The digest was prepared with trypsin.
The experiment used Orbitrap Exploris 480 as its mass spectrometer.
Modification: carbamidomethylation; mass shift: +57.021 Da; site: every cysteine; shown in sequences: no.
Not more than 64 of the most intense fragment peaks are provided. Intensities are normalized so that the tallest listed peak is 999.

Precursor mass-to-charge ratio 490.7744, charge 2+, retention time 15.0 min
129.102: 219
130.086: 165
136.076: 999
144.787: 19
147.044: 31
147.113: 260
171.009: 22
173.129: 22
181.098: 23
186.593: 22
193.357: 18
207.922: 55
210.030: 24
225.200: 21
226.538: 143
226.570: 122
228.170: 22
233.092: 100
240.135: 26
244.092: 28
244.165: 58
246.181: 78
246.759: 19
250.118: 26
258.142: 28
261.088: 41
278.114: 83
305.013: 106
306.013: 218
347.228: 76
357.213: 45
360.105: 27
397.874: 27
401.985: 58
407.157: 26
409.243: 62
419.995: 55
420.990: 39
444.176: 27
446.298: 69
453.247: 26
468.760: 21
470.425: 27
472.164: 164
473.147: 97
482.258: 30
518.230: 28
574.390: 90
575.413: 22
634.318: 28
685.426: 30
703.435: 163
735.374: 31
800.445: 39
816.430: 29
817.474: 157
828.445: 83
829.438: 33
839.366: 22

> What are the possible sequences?
YNEKVTVK
Chance of being right: 0.99

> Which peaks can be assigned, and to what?
- y(1)-H2O+, 129.102
- y(1)-NH3+, 130.086
- Imm-Y, 136.076
- y(1)+, 147.113
- y(2)-H2O+, 228.170
- int(NE), 244.092
- y(2)+, 246.181
- a(2)+, 250.118
- b(2)-NH3+, 261.088
- b(2)+, 278.114
- y(3)+, 347.228
- int(EKV), 357.213
- b(3)+, 407.157
- y(7)++, 409.243
- y(4)+, 446.298
- parent-NH3++, 482.258
- b(4)-NH3+, 518.230
- y(5)+, 574.390
- b(5)+, 634.318
- y(6)-H2O+, 685.426
- y(6)+, 703.435
- b(6)+, 735.374
- y(7)-NH3+, 800.445
- b(7)-H2O+, 816.430
- y(7)+, 817.474

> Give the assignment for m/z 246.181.
Peak at m/z 246.181, assigned y(2)+: the last 2 residues (VK), charge 1+.

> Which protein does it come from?
Peptide ABC transporter substrate-binding protein (JM64_06400, A0A172T3M8, Fervidobacterium pennivorans), residues 362 to 369; number of other genes with the same peptide: 1.

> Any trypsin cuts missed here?
1, located after K4.